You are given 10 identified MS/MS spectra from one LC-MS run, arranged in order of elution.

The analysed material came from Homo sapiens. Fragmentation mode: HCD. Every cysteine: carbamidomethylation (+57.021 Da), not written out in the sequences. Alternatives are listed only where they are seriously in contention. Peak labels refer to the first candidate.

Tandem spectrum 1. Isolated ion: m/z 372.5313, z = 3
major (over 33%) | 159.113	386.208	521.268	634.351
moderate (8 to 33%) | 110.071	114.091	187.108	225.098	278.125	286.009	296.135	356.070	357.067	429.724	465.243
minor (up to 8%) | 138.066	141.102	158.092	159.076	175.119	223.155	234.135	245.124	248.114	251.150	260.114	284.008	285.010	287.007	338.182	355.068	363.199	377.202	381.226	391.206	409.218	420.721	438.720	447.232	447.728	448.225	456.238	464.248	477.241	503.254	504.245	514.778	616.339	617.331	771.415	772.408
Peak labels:
immonium H	110.071
y1-NH3	158.092
internal-AS	159.076
a2	159.113
y1	175.119
b2	187.108
internal-HL-CO	223.155
internal-SH	225.098
y2-NH3	245.124
internal-HL	251.150
internal-ASH-H2O	278.125
internal-ASH	296.135
internal-SHL	338.182
y3	363.199
b8++	377.202
y7++	386.208
internal-ASHL	409.218
y8-H2O++	420.721
y8++	429.724
y9-H2O++	456.238
y4	464.248
y9++	465.243
y5-H2O	503.254
y5-NH3	504.245
y10++	514.778
y5	521.268
y6-H2O	616.339
y6-NH3	617.331
y6	634.351
y7	771.415
First choice: SVASHLGTTSR
How sure: 0.99
Other contenders: n/a
Cleavages seen: 9 of 10

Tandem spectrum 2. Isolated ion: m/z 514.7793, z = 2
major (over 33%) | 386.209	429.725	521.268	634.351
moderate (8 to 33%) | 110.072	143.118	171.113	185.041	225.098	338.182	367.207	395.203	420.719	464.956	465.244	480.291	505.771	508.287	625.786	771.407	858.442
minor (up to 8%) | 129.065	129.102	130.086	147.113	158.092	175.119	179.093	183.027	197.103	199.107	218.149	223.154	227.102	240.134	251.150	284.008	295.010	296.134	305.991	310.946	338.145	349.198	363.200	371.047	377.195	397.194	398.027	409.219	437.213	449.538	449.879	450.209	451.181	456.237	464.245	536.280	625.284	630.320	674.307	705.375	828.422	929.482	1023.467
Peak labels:
immonium H	110.072
a2	143.118
y1-NH3	158.092
b2	171.113
y1	175.119
internal-SH-CO	197.103
internal-HL-CO	223.154
internal-SH	225.098
b3-H2O	240.134
internal-HL	251.150
internal-ASH	296.134
internal-SHL	338.182
y3	363.200
a4	367.207
b4-H2O	377.195
y7++	386.209
b4	395.203
internal-ASHL	409.219
y8-H2O++	420.719
y8++	429.725
y9-H2O++	456.237
y4	464.245
y9++	465.244
a5	480.291
precursor-H2O++	505.771
b5	508.287
y5	521.268
y6	634.351
y7	771.407
y8	858.442
y9	929.482
First choice: VASHLGTTSR
How sure: 0.99
Other contenders: n/a
Cleavages seen: 8 of 9

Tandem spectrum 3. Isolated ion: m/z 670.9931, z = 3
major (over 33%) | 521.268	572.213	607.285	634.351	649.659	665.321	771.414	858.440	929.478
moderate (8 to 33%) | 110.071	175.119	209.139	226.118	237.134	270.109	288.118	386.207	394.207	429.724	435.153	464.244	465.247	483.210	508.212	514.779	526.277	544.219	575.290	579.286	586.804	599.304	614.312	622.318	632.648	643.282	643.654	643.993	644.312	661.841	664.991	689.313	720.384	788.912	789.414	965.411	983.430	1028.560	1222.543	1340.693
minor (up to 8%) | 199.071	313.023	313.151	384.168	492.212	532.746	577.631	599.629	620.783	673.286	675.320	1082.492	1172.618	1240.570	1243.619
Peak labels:
immonium H	110.071
y1	175.119
b2-H2O	199.071
internal-HV-CO	209.139
internal-PAG	226.118
internal-HV	237.134
b3-H2O	270.109
b3	288.118
internal-PAGS	313.151
internal-M(+15.99)HV	384.168
y7++	386.207
y8++	429.724
b4	435.153
y4	464.244
y9++	465.247
b10-H2O++	483.210
b10++	492.212
b5-CH4SO	508.212
y10++	514.779
y5	521.268
b11-H2O++	532.746
a5	544.219
b5	572.213
y17+++	575.290
y12++	586.804
b6-CH4SO	607.285
b13++	620.783
y13++	622.318
y19+++	632.648
y6	634.351
precursor-CH4SO+++	649.659
y14-H2O++	661.841
precursor-H2O+++	664.991
precursor-NH3+++	665.321
b14++	689.313
y15++	720.384
y7	771.414
y16++	788.912
y16++ iso1	789.414
y8	858.440
y9	929.478
b10-H2O	965.411
b10	983.430
y10	1028.560
b11	1082.492
b13-H2O	1222.543
b13	1240.570
y14	1340.693
First choice: DTAM(+15.99)HVPAGSVASHLGTTSR
How sure: 0.99
Other contenders: n/a
Cleavages seen: 15 of 19

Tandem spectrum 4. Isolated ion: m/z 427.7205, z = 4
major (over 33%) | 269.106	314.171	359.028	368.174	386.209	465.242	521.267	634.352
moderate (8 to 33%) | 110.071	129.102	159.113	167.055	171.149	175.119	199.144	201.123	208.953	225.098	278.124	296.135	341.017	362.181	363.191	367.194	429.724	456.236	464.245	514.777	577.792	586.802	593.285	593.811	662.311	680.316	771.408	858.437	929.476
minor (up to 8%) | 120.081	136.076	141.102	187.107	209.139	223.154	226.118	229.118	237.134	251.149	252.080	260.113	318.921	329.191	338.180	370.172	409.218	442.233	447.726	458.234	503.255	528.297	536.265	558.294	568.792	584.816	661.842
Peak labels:
immonium H	110.071
internal-SV-CO	159.113
y1	175.119
internal-SV	187.107
internal-HV-CO	209.139
internal-HL-CO	223.154
internal-SH	225.098
internal-PAG	226.118
internal-HV	237.134
internal-HL	251.149
b2	269.106
internal-ASH-H2O	278.124
internal-ASH	296.135
internal-SHL	338.180
b3	368.174
y7++	386.209
internal-ASHL	409.218
y8++	429.724
y9-H2O++	456.236
y4	464.245
y9++	465.242
y5-H2O	503.255
y10++	514.777
y5	521.267
b5	536.265
y11++	558.294
y12-H2O++	577.792
y12++	586.802
b6	593.285
y6	634.352
y14-H2O++	661.842
b7-H2O	662.311
b7	680.316
y7	771.408
y8	858.437
y9	929.476
First choice: MHVPAGSVASHLGTTSR
How sure: 0.99
Other contenders: n/a
Cleavages seen: 12 of 16

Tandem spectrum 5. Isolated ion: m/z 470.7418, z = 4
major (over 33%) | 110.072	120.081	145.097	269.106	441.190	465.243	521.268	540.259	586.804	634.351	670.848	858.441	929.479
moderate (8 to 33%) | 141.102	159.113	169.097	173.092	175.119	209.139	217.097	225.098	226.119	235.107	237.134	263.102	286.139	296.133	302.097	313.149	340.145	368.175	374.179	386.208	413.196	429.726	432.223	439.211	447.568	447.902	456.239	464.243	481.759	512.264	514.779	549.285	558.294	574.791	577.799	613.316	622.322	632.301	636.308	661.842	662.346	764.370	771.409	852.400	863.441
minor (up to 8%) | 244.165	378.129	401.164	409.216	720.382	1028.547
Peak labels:
immonium H	110.072
internal-PA-CO	141.102
a2	145.097
internal-PA	169.097
b2	173.092
y1	175.119
internal-HV-CO	209.139
internal-SH	225.098
internal-PAG	226.119
internal-HV	237.134
internal-MH	269.106
internal-ASH	296.133
internal-PAGS	313.149
internal-AMH	340.145
internal-MHV	368.175
b8-H2O++	374.179
y7++	386.208
internal-ASHL	409.216
a4	413.196
y8++	429.726
internal-AMHV	439.211
b4	441.190
y14+++	447.568
y14+++ iso1	447.902
y9-H2O++	456.239
y4	464.243
y9++	465.243
a5	512.264
y10++	514.779
y5	521.268
b5	540.259
y11-H2O++	549.285
y11++	558.294
y12-H2O++	577.799
y12++	586.804
y13-H2O++	613.316
y13++	622.322
y6	634.351
y14-H2O++	661.842
y14-H2O++ iso1	662.346
y14++	670.848
y15++	720.382
y7	771.409
b9	852.400
y8	858.441
y9	929.479
y10	1028.547
First choice: TAMHVPAGSVASHLGTTSR
How sure: 0.99
Other contenders: n/a
Cleavages seen: 14 of 18

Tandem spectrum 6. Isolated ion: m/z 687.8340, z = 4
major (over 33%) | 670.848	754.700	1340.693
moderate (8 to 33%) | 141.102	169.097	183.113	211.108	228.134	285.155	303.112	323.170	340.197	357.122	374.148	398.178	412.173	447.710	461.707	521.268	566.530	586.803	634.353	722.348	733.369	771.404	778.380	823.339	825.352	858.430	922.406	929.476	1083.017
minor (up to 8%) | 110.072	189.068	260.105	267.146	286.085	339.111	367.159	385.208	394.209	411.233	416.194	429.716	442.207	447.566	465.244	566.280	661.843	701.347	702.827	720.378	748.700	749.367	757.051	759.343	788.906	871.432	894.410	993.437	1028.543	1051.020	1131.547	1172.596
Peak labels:
immonium H	110.072
internal-AP-CO	141.102
internal-AP	169.097
internal-GM	189.068
b2-NH3	211.108
b2	228.134
internal-GMA	260.105
b3-H2O	267.146
b3	285.155
internal-NGM	303.112
internal-APPG	323.170
internal-PPGD	367.159
internal-NGMA	374.148
b4	416.194
y14+++	447.566
y9++	465.244
y5	521.268
b6-H2O	566.280
y12++	586.803
y6	634.353
y14-H2O++	661.843
y14++	670.848
y15++	720.378
y22+++	722.348
y23+++	754.700
y7	771.404
y24+++	778.380
y16++	788.906
y8	858.430
y9	929.476
y10	1028.543
y22-CH4SO++	1051.020
y22++	1083.017
y23++	1131.547
y12	1172.596
y14	1340.693
First choice: LNGMAPPGDTAM(+15.99)HVPAGSVASHLGTTSR
How sure: 0.99
Other contenders: n/a
Cleavages seen: 15 of 27

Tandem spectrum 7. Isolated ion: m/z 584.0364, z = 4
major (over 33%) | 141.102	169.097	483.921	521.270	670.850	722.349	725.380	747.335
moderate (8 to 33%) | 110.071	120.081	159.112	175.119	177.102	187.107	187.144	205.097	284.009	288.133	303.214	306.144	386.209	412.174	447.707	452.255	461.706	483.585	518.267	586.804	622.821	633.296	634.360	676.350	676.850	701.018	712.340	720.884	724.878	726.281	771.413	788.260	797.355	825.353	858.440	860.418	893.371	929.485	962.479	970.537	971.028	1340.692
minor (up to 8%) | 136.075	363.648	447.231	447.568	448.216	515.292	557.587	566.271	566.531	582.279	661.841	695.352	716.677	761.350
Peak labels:
immonium H	110.071
a2	141.102
internal-SV-CO	159.112
b2	169.097
y1	175.119
internal-SV	187.107
y7++	386.209
y14+++	447.568
y5	521.270
y12++	586.804
y6	634.360
y14-H2O++	661.841
y14++	670.850
y22+++	722.349
y7	771.413
y8	858.440
y9	929.485
y14	1340.692
First choice: APPGDTAM(+15.99)HVPAGSVASHLGTTSR
How sure: 0.90
Other contenders: n/a
Cleavages seen: 9 of 23

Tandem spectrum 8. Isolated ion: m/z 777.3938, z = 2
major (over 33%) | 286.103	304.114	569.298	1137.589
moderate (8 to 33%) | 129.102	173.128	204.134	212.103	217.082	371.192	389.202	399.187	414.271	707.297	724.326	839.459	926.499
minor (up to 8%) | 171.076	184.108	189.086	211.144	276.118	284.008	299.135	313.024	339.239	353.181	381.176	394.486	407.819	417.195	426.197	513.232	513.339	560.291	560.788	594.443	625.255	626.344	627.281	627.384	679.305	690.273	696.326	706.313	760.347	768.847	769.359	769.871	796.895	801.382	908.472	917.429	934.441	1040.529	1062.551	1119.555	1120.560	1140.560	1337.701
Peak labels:
internal-PN-CO	184.108
a2	189.086
y2	204.134
internal-IP	211.144
internal-PN	212.103
b2	217.082
a3	276.118
b3-H2O	286.103
internal-PNS	299.135
b3	304.114
internal-PLK	339.239
a4	389.202
b4-H2O	399.187
y4	414.271
b4	417.195
internal-PDNV	426.197
y5	513.339
y11-H2O++	560.291
y11-NH3++	560.788
y11++	569.298
internal-PNSPDN	625.255
y6	627.384
y8	839.459
y9-H2O	908.472
y9	926.499
y10	1040.529
y11-NH3	1120.560
y11	1137.589
y13	1337.701
First choice: TDSIPNSPDNVPLKG
How sure: 0.99
Other contenders: n/a
Cleavages seen: 10 of 14

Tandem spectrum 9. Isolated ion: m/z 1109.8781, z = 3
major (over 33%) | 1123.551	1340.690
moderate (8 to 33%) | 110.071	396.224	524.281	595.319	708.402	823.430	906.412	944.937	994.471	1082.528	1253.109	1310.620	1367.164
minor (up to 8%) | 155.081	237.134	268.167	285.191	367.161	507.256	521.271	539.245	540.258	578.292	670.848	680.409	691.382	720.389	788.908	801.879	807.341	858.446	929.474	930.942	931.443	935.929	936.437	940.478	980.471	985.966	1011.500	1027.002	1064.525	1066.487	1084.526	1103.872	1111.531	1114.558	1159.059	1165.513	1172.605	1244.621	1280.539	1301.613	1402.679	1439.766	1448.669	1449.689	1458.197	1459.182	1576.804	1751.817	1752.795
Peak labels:
immonium H	110.071
b2	155.081
internal-HV	237.134
b3	268.167
internal-PPGD	367.161
b4	396.224
b5-NH3	507.256
y5	521.271
b5	524.281
internal-PPGDTA	539.245
b6-NH3	578.292
b6	595.319
y14++	670.848
a7	680.409
b7-NH3	691.382
b7	708.402
y15++	720.389
y16++	788.908
b8	823.430
y8	858.446
y9	929.474
b19-H2O++	935.929
b19-NH3++	936.437
y19++	940.478
b19++	944.937
b20-NH3++	985.966
b20++	994.471
b10	1011.500
b11-H2O	1064.525
b11	1082.528
precursor-H2O+++	1103.872
y23-H2O++	1114.558
y23++	1123.551
y24++	1159.059
y12	1172.605
y26++	1253.109
y27-H2O++	1301.613
y27++	1310.620
y14	1340.690
y28++	1367.164
y29++	1402.679
y15	1439.766
b15	1448.669
y30-NH3++	1458.197
y16	1576.804
b18	1751.817
First choice: PGLQQALN(+0.98)GMAPPGDTAMHVPAGSVASHLGTTSR
How sure: 0.99
Other contenders: n/a
Cleavages seen: 17 of 33

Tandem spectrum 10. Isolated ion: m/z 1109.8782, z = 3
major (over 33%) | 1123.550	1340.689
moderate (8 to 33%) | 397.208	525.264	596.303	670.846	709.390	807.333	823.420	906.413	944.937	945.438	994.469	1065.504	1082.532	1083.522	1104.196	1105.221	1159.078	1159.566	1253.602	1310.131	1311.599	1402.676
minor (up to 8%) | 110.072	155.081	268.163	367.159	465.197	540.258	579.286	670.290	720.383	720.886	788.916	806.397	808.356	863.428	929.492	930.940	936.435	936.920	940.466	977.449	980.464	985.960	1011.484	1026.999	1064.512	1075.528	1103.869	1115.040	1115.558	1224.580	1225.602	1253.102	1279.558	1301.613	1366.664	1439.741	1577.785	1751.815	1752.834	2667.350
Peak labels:
immonium H	110.072
b2	155.081
b3	268.163
internal-PPGD	367.159
b4	397.208
b5	525.264
b6-NH3	579.286
b6	596.303
y14++	670.846
b7	709.390
y15++	720.383
y15++ iso1	720.886
y16++	788.916
b8-NH3	806.397
b8	823.420
b9-NH3	863.428
y9	929.492
b19-NH3++	936.435
y19++	940.466
b19++	944.937
b19++ iso1	945.438
b20-NH3++	985.960
b20++	994.469
b10	1011.484
b11-H2O	1064.512
b11-NH3	1065.504
b11	1082.532
precursor-H2O+++	1103.869
precursor-NH3+++	1104.196
y23-NH3++	1115.040
y11	1115.558
y23++	1123.550
y24++	1159.078
y25++	1224.580
y26++	1253.102
y26++ iso1	1253.602
y27-NH3++	1301.613
y27++	1310.131
y14	1340.689
y28++	1366.664
y15	1439.741
b18	1751.815
First choice: PGLQ(+0.98)QALNGMAPPGDTAMHVPAGSVASHLGTTSR
How sure: 0.85
Other contenders: other (0.15)
Cleavages seen: 16 of 33